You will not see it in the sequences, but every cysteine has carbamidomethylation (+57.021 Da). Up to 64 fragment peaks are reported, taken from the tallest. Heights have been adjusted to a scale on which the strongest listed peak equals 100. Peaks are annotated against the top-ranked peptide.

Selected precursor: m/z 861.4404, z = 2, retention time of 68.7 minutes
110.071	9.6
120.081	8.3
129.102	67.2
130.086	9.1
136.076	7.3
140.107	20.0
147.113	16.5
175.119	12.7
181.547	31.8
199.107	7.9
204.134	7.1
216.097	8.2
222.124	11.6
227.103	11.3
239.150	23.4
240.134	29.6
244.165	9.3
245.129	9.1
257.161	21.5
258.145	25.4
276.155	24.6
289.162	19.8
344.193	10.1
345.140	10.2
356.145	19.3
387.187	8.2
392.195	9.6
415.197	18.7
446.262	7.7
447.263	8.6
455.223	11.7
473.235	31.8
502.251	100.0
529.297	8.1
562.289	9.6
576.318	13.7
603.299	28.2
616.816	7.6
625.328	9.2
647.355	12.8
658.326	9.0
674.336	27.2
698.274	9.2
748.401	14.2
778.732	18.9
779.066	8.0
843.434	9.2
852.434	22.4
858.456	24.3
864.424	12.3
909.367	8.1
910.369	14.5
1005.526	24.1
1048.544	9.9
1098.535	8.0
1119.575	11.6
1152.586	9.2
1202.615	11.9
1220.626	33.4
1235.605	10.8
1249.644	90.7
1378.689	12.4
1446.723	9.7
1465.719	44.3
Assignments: y1 (147.113) | y2 (276.155) | y4 (502.251) | y5 (603.299) | y6 (674.336) | y7 (858.456) | y8 (1005.526) | y9 (1152.586) | y10 (1249.644) | y10(2+) (625.328) | y11 (1378.689) | y12 (1465.719) | b2 (257.161) | b3 (344.193) | b4 (473.235) | b7 (864.424) | b8 (1048.544) | b9 (1119.575) | b10 (1220.626) | b12 (1446.723) | y1-H2O (129.102) | y1-NH3 (130.086) | y2-H2O (258.145) | y3-H2O (387.187) | y10-NH3(2+) (616.816) | b2-H2O (239.150) | b2-NH3 (240.134) | b4-H2O (455.223) | b10-H2O (1202.615) | parent-H2O(2+) (852.434) | int. TP (199.107) | int. QS (216.097) | int. EP (227.103) | int. PF (245.129) | int. QSE (345.140) | int. PEE (356.145) | int. PFF (392.195) | int. PFFK(prop) (576.318) | int. PFFK(prop)A (647.355) | int. PFFK(prop)AT (748.401) | imm F (120.081)
Call: KQSEPFFK(prop)ATPEEK (fairly high)
PTMs: propionylation on K8
Elemental formula: C79H120N18O25
Theoretical neutral mass: 1720.8672 Da
Mass error: -0.6 ppm
Explained intensity: 76%
Bond coverage: 11 of 13
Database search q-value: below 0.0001
Protein: Glucose-6-phosphate 1-dehydrogenase (G6PD, P11413)
Taxon: Homo sapiens
Observed mass: 1720.866 Da

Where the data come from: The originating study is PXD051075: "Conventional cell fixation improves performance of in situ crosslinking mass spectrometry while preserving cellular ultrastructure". Species listed for the study: Escherichia coli and Homo sapiens. Recorded for this sample: strain: A549; material: cells; treatment: no fixation; dose: 1 mM labeling reagent; time: 30 min labeling; medium: Ham's F-12K with 10% FBS. Protease used: trypsin. The spectra come from Orbitrap Eclipse, and fragmentation was by HCD.